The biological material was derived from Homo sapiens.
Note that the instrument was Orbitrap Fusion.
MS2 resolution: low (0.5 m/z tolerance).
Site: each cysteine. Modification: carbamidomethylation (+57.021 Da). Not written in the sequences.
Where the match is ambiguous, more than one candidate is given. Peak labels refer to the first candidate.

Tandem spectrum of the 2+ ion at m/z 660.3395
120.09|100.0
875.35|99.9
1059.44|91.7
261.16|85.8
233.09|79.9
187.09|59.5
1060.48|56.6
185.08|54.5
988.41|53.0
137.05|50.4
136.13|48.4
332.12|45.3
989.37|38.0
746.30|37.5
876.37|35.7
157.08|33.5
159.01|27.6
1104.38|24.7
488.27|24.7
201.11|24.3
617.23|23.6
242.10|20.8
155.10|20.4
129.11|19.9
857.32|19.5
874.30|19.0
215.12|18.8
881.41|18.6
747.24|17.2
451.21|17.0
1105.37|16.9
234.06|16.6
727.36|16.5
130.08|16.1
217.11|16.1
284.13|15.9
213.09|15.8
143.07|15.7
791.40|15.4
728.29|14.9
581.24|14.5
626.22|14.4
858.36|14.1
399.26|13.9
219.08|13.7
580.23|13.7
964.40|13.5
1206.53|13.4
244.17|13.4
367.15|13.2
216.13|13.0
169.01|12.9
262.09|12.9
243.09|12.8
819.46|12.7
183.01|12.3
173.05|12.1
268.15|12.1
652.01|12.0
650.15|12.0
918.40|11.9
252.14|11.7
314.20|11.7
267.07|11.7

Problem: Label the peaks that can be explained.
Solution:
185.08	y1
488.27	y4
617.23	y5
746.30	y6
875.35	y7
988.41	y8
1059.44	y9
1206.53	y10
261.16	b2
332.12	b3
268.15	y2-H2O
857.32	y7-H2O
314.20	b3-H2O
233.09	a2
120.09	imm. F
747.24	y6 13C
876.37	y7 13C
989.37	y8 13C
1060.48	y9 13C

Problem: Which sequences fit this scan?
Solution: LFAIEEETTTR[+10.0083] - 99%

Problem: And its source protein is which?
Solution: Serine/threonine-protein kinase TBK1 (TBK1, Q9UHD2), residues 70 to 80.

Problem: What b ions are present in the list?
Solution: b2 and b3.

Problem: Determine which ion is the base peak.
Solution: The m/z 120.09 peak is imm. F, meaning the immonium ion of phenylalanine.

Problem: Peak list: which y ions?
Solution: y1, y4, y5, y6, y7, y8, y9 and y10.